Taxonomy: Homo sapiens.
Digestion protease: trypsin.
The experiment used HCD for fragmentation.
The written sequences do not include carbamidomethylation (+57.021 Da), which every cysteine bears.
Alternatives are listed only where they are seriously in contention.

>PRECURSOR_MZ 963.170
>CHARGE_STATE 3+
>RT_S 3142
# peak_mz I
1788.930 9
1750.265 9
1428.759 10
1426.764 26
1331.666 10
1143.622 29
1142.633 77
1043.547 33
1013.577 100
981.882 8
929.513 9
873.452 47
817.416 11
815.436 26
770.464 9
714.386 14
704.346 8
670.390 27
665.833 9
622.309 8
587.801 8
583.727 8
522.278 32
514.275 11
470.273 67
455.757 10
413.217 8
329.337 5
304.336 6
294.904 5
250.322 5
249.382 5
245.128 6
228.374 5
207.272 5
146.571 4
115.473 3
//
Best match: RGSNVSLTLDMSSLGNIEPFVSIPTPR (strong)
Modifications: none
Chemical formula: C125H207N35O41S
Monoisotopic mass: 2886.4909 Da
Explained intensity: 75%
Bond coverage: 10 of 26
Ion assignments: 245.13 -> PF internal | 455.76 -> b9-H2O++ | 470.27 -> y4 | 514.28 -> b5 | 522.28 -> b10++ | 587.80 -> b11++ | 622.31 -> b12-H2O++ | 665.83 -> b13-H2O++ | 670.39 -> y6 | 714.39 -> b7 | 815.44 -> b8 | 873.45 -> b17++ | 1013.58 -> y9 | 1043.55 -> b10 | 1142.63 -> y10 | 1426.76 -> y13